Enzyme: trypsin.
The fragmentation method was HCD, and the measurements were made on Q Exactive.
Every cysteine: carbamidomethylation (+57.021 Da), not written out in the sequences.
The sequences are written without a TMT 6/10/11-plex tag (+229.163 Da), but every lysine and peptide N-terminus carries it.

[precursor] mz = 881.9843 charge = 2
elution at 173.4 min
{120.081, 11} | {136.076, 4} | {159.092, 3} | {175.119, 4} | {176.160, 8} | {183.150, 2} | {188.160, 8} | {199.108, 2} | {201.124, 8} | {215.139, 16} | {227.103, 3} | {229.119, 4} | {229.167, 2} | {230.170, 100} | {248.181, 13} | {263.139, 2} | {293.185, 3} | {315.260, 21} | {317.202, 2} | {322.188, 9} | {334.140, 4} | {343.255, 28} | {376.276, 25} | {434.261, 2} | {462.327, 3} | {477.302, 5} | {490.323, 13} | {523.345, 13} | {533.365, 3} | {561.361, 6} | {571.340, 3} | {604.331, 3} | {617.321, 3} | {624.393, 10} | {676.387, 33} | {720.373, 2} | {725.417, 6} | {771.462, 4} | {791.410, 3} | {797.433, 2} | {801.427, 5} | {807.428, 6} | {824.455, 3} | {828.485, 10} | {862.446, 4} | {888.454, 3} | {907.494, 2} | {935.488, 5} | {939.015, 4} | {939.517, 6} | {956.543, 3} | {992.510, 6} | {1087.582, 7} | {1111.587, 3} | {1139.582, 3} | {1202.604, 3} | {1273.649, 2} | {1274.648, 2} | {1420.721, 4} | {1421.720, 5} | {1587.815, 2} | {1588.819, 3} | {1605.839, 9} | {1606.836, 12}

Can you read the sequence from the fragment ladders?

For the precursor at m/z 881.9843 in charge state 2+, the neutral mass is 1761.954 Da.

y ions: C-terminus first, starting mass water plus a proton (19.018):
y1 376.276: +357.258 = K(+229.16)
y2 523.345: +147.069 = F
y3 624.393: +101.048 = T
y4 771.462: +147.069 = F
y5 828.485: +57.023 = G
y6 956.543: +128.058 = Q
y7 1087.582: +131.039 = M
y8 1202.604: +115.022 = D
y9 1273.649: +71.045 = A
y10 1420.721: +147.072 = F
Subtracting the last y ion from MH+: 342.24 = L/I with the terminal +229.16

In the b series, reading runs from the N-terminus and begins at a proton (1.007):
b1 343.255: +342.248 = L/I with the terminal +229.16
b2 490.323: +147.068 = F
b3 561.361: +71.038 = A
b4 676.387: +115.026 = D
b5 807.428: +131.041 = M
b6 935.488: +128.060 = Q
b7 992.510: +57.022 = G
b8 1139.582: +147.072 = F
Beyond the last b ion, up to the whole peptide (MH+, less water): 605.37 = unidentified residues

The peptide matched here is IFADMQGFTFK; its mass is calculated as 1761.953 Da. Caveat: nothing in these steps tells L from I.

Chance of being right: 0.99
Peak annotations: 120.081 imm. F, 230.170 tag ion, 315.260 a1, 334.140 int FAD, 343.255 b1, 376.276 y1, 462.327 a2, 490.323 b2, 523.345 y2, 533.365 a3, 561.361 b3, 624.393 y3, 676.387 b4, 771.462 y4, 807.428 b5, 828.485 y5, 907.494 a6, 935.488 b6, 939.517 y6-NH3, 956.543 y6, 992.510 b7, 1087.582 y7, 1111.587 a8, 1139.582 b8, 1202.604 y8, 1273.649 y9, 1274.648 y9+i, 1420.721 y10, 1421.720 y10+i